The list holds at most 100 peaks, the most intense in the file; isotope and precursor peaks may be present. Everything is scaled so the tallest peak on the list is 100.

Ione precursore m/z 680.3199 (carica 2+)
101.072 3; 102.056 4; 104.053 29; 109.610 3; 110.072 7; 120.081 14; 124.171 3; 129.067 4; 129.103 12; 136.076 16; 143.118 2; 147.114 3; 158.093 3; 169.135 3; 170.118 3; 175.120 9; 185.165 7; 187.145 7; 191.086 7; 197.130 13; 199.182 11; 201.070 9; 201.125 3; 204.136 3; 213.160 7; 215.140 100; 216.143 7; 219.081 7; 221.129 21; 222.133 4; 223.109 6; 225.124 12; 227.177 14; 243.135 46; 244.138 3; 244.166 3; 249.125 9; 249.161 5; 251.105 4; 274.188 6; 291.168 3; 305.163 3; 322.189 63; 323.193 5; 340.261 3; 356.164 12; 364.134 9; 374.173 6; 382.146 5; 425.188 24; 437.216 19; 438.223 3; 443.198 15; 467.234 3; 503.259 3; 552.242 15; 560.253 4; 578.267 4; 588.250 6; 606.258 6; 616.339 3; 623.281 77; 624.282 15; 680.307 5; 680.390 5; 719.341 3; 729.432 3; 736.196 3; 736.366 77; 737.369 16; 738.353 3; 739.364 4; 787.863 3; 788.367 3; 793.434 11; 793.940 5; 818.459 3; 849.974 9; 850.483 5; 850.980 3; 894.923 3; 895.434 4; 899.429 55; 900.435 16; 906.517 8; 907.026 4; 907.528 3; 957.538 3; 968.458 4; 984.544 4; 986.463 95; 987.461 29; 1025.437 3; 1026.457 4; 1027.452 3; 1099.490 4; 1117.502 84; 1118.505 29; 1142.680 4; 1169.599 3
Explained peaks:
* 175.120 = y1 +R
* 322.189 = y2 +F
* 437.216 = y3 +D
* 552.242 = y4 +D
* 623.281 = y5 +A
* 736.366 = y6 +I
* 899.429 = y7 +Y
* 986.463 = y8 +S
* 1117.502 = y9 +M
* 243.135 = b2 +EI
* 374.173 = b3 +M
* 158.093 = y1-NH3
* 305.163 = y2-NH3
* 968.458 = y8-H2O
* 1099.490 = y9-H2O
* 225.124 = b2-H2O
* 356.164 = b3-H2O
* 443.198 = b4-H2O
* 606.258 = b5-H2O
* 719.341 = b6-H2O
* 102.056 = a1
* 215.140 = a2
* 191.086 = int. MS-CO
* 201.070 = int. MS-H2O
* 219.081 = int. MS
* 223.109 = int. SY-CO
* 251.105 = int. SY
* 364.134 = int. MSY-H2O
* 382.146 = int. MSY
* 104.053 = M immonium
* 120.081 = F immonium
* 136.076 = Y immonium
* 216.143 = a2 isotope
* 244.138 = b2 isotope
* 323.193 = y2 isotope
* 438.223 = y3 isotope
* 624.282 = y5 isotope
* 737.369 = y6 isotope
* 900.435 = y7 isotope
* 987.461 = y8 isotope
* 1118.505 = y9 isotope
Best match: EIMSYIADDFR
Chance of being right: 99%
Runners-up: none
Modifications: none; Matched intensity: 75%; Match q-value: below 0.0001; Protein match: Protein DVU_0531 (DVU_0531, P33393); Protein positions: 358-368; Organism: Nitratidesulfovibrio vulgaris
Likely also present: ILLLGSGELGKEVIIEAQR [z=3] - b2 227.177, b3 340.261, y4 503.259, y5 616.339, y6 729.432, y8 957.538

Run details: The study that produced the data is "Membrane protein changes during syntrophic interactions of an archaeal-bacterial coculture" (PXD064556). Organisms in this study: Nitratidesulfovibrio vulgaris str. Hildenborough and Methanococcus maripaludis S2. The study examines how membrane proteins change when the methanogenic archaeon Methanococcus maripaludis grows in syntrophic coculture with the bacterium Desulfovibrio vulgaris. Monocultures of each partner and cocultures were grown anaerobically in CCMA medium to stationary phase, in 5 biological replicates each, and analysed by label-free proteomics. Sample details: material: whole cells; medium: CCMA medium, anaerobic, 37 °C; time: stationary phase. Proteins were cut into peptides with trypsin. The fragmentation method was HCD, and the measurements were made on Orbitrap Exploris 480.